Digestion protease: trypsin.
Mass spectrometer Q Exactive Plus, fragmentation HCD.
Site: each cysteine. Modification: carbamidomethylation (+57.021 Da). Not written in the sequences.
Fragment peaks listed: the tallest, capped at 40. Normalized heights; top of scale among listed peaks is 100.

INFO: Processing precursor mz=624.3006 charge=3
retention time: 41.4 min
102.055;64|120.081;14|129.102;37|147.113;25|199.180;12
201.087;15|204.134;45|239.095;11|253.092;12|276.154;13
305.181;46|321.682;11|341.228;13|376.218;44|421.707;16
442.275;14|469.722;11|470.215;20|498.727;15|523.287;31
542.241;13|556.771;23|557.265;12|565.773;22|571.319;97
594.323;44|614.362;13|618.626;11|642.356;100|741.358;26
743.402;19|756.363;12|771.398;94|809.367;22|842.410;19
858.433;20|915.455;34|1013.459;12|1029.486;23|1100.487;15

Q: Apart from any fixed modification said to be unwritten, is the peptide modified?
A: Affirmative: oxidation on M12.

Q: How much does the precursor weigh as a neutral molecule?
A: 1869.880 Da, from (m/z − 1.00728) × 3.

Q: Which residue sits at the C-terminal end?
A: That is lysine (K).

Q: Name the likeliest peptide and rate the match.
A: RAITEAESGNTM(+15.99)AFATGK, strong

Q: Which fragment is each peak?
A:
  102.055 Imm-E
  120.081 Imm-F
  129.102 y1-H2O
  147.113 y1
  201.087 EA internal
  204.134 y2
  305.181 y3
  321.682 b6++
  341.228 b3
  376.218 y4
  421.707 y8++
  442.275 b4
  469.722 y9-H2O++
  470.215 y9-NH3++
  498.727 y10-NH3++
  523.287 y5
  542.241 y11-NH3++
  556.771 b11-H2O++
  557.265 b11-NH3++
  565.773 b11++
  571.319 b5
  594.323 y6
  614.362 a6
  618.626 precursor-NH3+++
  642.356 b6
  741.358 y7
  743.402 a7
  771.398 b7
  842.410 y8
  858.433 b8
  915.455 b9
  1029.486 b10

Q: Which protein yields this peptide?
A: RNA helicase (AXG93_2035s1410, A0A176VQ24), residues 577 to 594; it is shared, with other genes numbering 1.

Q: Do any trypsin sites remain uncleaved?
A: The number of missed sites is 1: after R1.

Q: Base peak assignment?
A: m/z 642.356 is due to b6, that is, the first 6 residues (RAITEA), charge 1+.